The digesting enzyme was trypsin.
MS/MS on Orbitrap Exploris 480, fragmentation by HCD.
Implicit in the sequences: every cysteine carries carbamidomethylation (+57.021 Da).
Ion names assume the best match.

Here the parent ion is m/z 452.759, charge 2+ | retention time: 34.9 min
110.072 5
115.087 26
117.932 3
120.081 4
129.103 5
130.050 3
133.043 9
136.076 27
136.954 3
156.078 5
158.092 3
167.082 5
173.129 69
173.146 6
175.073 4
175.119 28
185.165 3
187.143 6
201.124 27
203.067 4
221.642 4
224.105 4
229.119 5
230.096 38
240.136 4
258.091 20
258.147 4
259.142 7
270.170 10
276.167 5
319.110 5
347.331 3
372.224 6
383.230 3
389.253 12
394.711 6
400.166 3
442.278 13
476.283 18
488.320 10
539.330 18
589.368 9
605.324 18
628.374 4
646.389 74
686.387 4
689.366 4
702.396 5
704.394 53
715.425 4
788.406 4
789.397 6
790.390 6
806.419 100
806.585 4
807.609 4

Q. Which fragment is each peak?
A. 175.119: y(1) | 276.167: y(2) | 389.253: y(3) | 476.283: y(4) | 605.324: y(5) | 704.394: y(6) | 201.124: b(2) | 158.092: y(1)-NH3 | 259.142: y(2)-NH3 | 372.224: y(3)-NH3 | 686.387: y(6)-H2O | 173.129: a(2)

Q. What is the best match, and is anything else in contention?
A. TVVESLTR 99%